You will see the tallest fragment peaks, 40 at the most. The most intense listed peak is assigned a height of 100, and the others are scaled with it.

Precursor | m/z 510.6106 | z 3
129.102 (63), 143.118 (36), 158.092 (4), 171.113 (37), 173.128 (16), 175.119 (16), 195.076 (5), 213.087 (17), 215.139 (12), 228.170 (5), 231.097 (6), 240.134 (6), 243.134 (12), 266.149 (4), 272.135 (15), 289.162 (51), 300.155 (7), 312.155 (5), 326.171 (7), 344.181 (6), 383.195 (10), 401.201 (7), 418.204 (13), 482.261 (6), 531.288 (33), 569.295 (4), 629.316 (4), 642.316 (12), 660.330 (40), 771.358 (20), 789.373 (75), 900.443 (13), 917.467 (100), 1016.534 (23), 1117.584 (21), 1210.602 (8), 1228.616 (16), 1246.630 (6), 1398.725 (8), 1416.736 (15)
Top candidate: LGLETVKEELENR
Assignment confidence: confident, 99%
Theoretical neutral mass: 1528.8097 Da
Matched intensity: 84%
Cleavages seen: 12 of 12
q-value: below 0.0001
From protein: Sulfite reductase [NADPH] hemoprotein beta-component (cysI, A0A0B6AFN7)
Location: 316-328
Neutral mass: 1528.810 Da
Peak annotations:
| m/z | ion |
|---|---|
| 175.119 | y1 |
| 289.162 | y2 |
| 418.204 | y3 |
| 531.288 | y4 |
| 266.149 | y4²⁺ |
| 660.330 | y5 |
| 789.373 | y6 |
| 917.467 | y7 |
| 1016.534 | y8 |
| 1117.584 | y9 |
| 1246.630 | y10 |
| 1416.736 | y12 |
| 171.113 | b2 |
| 158.092 | y1-NH3 |
| 272.135 | y2-NH3 |
| 642.316 | y5-H2O |
| 771.358 | y6-H2O |
| 900.443 | y7-NH3 |
| 1228.616 | y10-H2O |
| 1398.725 | y12-H2O |
| 143.118 | a2 |
| 213.087 | internal ET-H2O |
| 215.139 | internal LE-CO |
| 228.170 | internal VK |
| 231.097 | internal ET |
| 243.134 | internal LE |
| 300.155 | internal GLE |
| 326.171 | internal LET-H2O |
| 344.181 | internal LET |
| 401.201 | internal GLET |

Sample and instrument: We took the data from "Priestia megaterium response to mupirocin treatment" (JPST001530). Sampled organism(s): Priestia megaterium NBRC 15308 = ATCC 14581. The sample: strain: NBRC 15308 (ATCC 14581). Protein cleavage by trypsin. The mass spectrometer used for acquisition was Q Exactive.